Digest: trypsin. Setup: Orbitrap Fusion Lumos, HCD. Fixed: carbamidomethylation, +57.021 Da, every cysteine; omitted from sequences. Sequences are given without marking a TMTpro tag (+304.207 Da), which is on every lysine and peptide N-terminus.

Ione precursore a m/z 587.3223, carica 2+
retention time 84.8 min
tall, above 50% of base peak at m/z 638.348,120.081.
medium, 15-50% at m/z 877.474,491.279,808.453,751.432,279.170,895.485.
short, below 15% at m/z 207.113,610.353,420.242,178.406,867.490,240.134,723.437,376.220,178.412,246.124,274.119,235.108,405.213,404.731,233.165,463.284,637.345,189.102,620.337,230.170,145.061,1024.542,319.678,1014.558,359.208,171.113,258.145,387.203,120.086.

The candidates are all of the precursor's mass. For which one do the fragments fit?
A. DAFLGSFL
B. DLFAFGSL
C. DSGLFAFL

Answer: A
b and y ions that find a matching peak: 7 for A, 2 for B and 4 for C.

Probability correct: 90%
Peak annotations:
638.348	b3+
120.081	F immonium
877.474	b6-H2O+
491.279	b2+
808.453	b5+
751.432	b4+
279.170	y2+
895.485	b6+
207.113	internal SF-CO
610.353	a3+
420.242	b1+
867.490	a6+
240.134	internal LGS-H2O
723.437	a4+
235.108	internal SF
405.213	y4-H2O+
463.284	a2+
620.337	b3-H2O+
145.061	internal GS
1024.542	b7-H2O+
171.113	internal LG
258.145	internal LGS